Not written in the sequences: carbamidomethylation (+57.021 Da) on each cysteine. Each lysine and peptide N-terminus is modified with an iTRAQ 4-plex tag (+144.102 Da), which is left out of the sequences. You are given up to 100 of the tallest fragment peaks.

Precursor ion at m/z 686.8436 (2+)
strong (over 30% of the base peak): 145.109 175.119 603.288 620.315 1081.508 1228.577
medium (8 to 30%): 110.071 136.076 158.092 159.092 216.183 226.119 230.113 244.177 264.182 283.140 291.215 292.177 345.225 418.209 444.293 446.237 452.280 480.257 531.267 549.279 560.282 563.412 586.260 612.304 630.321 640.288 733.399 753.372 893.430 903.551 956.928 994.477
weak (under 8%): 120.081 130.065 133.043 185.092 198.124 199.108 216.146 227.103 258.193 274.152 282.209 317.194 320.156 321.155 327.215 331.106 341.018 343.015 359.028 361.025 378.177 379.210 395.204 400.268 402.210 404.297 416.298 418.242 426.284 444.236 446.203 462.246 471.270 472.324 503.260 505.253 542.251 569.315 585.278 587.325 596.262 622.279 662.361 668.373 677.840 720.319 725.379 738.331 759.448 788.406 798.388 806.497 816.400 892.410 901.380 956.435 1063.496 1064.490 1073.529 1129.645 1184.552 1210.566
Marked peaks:
- 175.119: y1 +R
- 395.204: y3 +GY
- 620.315: y5 +PQ
- 733.399: y6 +I
- 893.430: y7 +C
- 994.477: y8 +T
- 1081.508: y9 +S
- 292.177: b1 +F
- 379.210: b2 +S
- 480.257: b3 +T
- 640.288: b4 +C
- 753.372: b5 +I
- 158.092: y1-NH3
- 321.155: y2-NH3
- 378.177: y3-NH3
- 505.253: y4-H2O
- 603.288: y5-NH3
- 1063.496: y9-H2O
- 1064.490: y9-NH3
- 462.246: b3-H2O
- 622.279: b4-H2O
- 264.182: a1
- 725.379: a5
- 677.840: prec-H2O++
- 283.140: PQG internal
- 446.203: PQGY internal
- 120.081: immonium F
- 133.043: immonium C(cam)
- 136.076: immonium Y
- 145.109: whole tag
Proposed sequence: FSTCIPQGYR (99%)
Formula: C58[13C]3H93N16[15N]O17S
Precursor mass error: -0.0 ppm
Bond coverage: 7 of 9
Protein match: Sperm-associated antigen 8 (Spag8, Q3V0Q6)
Species: Mus musculus

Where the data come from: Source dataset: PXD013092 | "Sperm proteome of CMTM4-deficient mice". The sample derives from Mus musculus. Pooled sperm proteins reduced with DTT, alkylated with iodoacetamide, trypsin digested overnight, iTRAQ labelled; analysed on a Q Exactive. The sample: material: sperm; itraq mix: Cmtm4 knockout and wild type. Cleavage enzyme: trypsin. The mass spectrometer used for acquisition was Q Exactive.